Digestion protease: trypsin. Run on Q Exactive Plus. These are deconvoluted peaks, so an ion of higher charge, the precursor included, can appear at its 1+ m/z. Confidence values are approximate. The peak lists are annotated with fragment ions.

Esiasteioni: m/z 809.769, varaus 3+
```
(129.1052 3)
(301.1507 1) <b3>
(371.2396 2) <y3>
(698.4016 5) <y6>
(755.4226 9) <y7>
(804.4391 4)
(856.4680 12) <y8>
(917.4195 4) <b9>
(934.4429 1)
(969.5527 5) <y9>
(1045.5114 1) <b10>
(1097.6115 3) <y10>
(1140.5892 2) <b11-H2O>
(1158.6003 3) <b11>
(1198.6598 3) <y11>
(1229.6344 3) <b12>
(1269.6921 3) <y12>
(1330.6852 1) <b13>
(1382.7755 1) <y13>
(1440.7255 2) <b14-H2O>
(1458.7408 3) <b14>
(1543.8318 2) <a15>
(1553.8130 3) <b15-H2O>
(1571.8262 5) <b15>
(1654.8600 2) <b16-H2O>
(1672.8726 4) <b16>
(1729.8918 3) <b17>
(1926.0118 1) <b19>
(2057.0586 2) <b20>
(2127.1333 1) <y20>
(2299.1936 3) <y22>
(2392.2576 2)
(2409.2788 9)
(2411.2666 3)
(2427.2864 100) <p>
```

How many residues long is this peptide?
Its length is 23 residues.

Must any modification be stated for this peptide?
No, none.

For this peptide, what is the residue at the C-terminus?
The residue is arginine (R).

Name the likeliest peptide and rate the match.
{"KGDSSAEELKLATQLTGPVMPVR": "99%"}

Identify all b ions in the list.
b3, b9, b10, b11, b12, b13, b14, b15, b16, b17, b19 and b20.

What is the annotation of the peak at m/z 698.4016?
That peak, m/z 698.4016, is y6: the last 6 residues (PVMPVR), charge 1+.

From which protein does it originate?
Large ribosomal subunit protein eL13 (RPL13, P26373), residues 136 to 158.